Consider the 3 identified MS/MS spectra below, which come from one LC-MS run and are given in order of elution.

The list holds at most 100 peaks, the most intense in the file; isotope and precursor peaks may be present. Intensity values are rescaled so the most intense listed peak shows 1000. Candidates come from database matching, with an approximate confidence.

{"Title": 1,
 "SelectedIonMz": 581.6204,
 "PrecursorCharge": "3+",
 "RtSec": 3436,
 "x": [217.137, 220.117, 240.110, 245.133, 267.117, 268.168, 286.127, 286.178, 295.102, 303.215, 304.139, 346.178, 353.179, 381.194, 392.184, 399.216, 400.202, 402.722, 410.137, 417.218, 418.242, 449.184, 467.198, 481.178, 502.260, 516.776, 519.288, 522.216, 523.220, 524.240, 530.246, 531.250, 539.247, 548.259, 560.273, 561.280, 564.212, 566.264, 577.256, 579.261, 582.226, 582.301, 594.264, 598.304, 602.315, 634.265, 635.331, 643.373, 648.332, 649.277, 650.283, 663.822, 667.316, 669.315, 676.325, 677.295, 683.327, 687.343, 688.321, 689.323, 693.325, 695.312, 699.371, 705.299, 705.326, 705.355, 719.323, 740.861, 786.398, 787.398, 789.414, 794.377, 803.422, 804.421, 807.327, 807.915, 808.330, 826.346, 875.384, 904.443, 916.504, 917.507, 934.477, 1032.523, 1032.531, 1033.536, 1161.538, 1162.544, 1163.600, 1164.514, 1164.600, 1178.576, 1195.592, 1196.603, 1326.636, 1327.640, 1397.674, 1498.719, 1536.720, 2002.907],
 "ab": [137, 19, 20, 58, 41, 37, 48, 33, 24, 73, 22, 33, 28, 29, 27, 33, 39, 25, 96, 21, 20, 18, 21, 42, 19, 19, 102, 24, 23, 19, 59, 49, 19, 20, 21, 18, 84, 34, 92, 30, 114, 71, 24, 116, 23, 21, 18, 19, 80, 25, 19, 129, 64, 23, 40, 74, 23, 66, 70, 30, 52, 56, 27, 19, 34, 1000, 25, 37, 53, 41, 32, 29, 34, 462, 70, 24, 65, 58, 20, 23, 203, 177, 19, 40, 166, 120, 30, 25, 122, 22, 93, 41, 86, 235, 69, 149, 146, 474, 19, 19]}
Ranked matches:
1) MITAMYDLVGETDRK (99%)
Molecular formula: C74H123N19O25S2; Error: +0.8 ppm; Explained intensity: 59%; Measured neutral mass: 1741.839 Da
Peak assignments:
| m/z | ion |
|---|---|
| 217.137 | a(2) |
| 245.133 | b(2) |
| 268.168 | internal ITA-18 |
| 286.178 | internal ITA |
| 303.215 | y(2) |
| 346.178 | b(3) |
| 353.179 | y(6)^2+ |
| 392.184 | internal YDL |
| 402.722 | y(7)^2+ |
| 410.137 | internal MYD |
| 417.218 | b(4) |
| 418.242 | y(3) |
| 467.198 | internal TAMY |
| 481.178 | internal AMYD |
| 502.260 | y(4)-17 |
| 516.776 | y(9)^2+ |
| 519.288 | y(4) |
| 523.220 | internal MYDL |
| 530.246 | b(5)-18 |
| 548.259 | b(5) |
| 598.304 | y(10)^2+ |
| 648.332 | y(5) |
| 663.822 | y(11)^2+ |
| 687.343 | y(6)-18 |
| 688.321 | y(6)-17 |
| 689.323 | y(6)-17 M+1 |
| 705.355 | y(6) |
| 740.861 | y(13)-18^2+ |
| 786.398 | y(7)-18 |
| 787.398 | y(7)-18 M+1 |
| 804.421 | y(7) |
| 826.346 | b(7) |
| 1032.531 | y(9) |
| 1033.536 | y(9) M+1 |
| 1178.576 | y(10)-17 |
| 1195.592 | y(10) |
| 1326.636 | y(11) |
| 1397.674 | y(12) |
| 1498.719 | y(13) |

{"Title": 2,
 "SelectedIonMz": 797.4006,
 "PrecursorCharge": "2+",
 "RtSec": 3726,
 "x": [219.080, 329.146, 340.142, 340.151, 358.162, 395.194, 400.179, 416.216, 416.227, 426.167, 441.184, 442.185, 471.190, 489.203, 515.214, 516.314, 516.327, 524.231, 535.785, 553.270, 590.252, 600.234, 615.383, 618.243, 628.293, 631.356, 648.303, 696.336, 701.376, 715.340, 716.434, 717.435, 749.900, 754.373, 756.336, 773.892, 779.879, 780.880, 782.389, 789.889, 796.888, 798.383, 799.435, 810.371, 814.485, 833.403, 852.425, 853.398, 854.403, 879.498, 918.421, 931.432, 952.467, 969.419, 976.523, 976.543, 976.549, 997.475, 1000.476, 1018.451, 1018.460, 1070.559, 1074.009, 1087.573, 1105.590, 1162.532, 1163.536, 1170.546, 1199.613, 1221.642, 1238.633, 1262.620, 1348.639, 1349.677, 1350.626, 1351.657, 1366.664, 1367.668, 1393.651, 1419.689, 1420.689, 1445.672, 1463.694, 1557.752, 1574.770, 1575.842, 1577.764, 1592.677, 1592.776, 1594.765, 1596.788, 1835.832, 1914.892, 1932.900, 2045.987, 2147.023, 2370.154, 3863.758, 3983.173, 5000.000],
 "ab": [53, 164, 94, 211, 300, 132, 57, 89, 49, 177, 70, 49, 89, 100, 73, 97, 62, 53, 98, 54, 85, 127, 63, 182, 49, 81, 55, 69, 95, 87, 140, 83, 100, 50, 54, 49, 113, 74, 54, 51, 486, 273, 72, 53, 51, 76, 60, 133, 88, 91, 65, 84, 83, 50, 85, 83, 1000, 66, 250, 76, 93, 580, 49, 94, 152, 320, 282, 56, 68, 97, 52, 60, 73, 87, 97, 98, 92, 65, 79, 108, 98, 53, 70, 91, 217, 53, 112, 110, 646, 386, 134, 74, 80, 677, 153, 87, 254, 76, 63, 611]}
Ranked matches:
1) ELDMEPYTVQGLAK (99%)
Molecular formula: C70H112N16O24S; Error: +6.9 ppm; Explained intensity: 21%; Measured neutral mass: 1592.787 Da
Peak assignments:
| m/z | ion |
|---|---|
| 340.151 | b(3)-18 |
| 358.162 | b(3) |
| 471.190 | b(4)-18 |
| 489.203 | b(4) |
| 516.314 | y(5) |
| 590.252 | a(5) |
| 600.234 | b(5)-18 |
| 615.383 | y(6) |
| 618.243 | b(5) |
| 716.434 | y(7) |
| 717.435 | y(7) M+1 |
| 879.498 | y(8) |
| 976.549 | y(9) |
| 1087.573 | y(10)-18 |
| 1105.590 | y(10) |
| 1351.657 | y(12) |

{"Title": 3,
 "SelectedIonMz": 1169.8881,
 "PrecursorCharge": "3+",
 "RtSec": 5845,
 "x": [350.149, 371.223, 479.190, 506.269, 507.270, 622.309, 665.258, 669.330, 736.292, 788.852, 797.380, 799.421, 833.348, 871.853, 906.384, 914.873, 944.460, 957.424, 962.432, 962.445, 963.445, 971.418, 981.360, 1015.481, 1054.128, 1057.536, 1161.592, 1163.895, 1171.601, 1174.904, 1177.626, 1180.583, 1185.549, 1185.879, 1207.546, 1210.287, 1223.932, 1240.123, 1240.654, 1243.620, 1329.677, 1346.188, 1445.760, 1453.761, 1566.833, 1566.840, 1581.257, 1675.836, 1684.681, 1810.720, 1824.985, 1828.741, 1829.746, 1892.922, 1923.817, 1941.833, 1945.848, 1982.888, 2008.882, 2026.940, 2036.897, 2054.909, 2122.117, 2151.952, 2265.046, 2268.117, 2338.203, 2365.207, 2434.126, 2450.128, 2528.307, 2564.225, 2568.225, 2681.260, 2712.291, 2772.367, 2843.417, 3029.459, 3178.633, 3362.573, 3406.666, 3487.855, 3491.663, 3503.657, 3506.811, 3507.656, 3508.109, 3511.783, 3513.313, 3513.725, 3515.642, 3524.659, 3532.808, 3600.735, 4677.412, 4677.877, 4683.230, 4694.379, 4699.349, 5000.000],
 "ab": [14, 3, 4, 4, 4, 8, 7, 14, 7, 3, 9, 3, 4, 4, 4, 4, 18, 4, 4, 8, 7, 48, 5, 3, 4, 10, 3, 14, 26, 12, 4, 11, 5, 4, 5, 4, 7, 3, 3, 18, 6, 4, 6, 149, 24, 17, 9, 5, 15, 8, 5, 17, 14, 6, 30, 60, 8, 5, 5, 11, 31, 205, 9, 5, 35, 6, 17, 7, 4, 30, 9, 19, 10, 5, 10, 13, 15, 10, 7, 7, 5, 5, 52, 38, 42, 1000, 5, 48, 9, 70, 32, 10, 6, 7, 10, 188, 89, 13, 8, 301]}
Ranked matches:
1) YWEDAADEYREQQGSLLPLWLFQYEMVK (90%)
Molecular formula: C163H231N37O48S; Error: -1.9 ppm; Explained intensity: 59%; Measured neutral mass: 3506.642 Da
Peak assignments:
| m/z | ion |
|---|---|
| 350.149 | b(2) |
| 479.190 | b(3) |
| 506.269 | y(4) |
| 622.309 | y(9)^2+ |
| 665.258 | b(5) |
| 669.330 | y(5) |
| 736.292 | b(6) |
| 797.380 | y(6) |
| 914.873 | b(15)^2+ |
| 944.460 | y(7) |
| 971.418 | b(16)^2+ |
| 1057.536 | y(8) |
| 1163.895 | prec-18^3+ |
| 1243.620 | y(9) |
| 1453.761 | y(11) |
| 1566.840 | y(12) |
| 1684.681 | b(13) |
| 1810.720 | b(15)-18 |
| 1828.741 | b(15) |
| 1829.746 | b(15) M+1 |
| 1923.817 | b(16)-18 |
| 1941.833 | b(16) |
| 2036.897 | b(17)-18 |
| 2054.909 | b(17) |
| 2151.952 | b(18) |
| 2265.046 | b(19) |
| 2365.207 | y(19) |
| 2434.126 | b(20)-17 |
| 2528.307 | y(20) |
| 2564.225 | b(21) |
| 2772.367 | y(22) |
| 2843.417 | y(23) |
| 3029.459 | y(25) |
| 3507.656 | prec |

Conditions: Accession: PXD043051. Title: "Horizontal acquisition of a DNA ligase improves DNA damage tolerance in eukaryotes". The origin of the sample is Adineta vaga. Recorded for this sample: material: whole animal soluble protein extract. The proteins were cleaved with trypsin. Mass spectrometer: timsTOF Pro.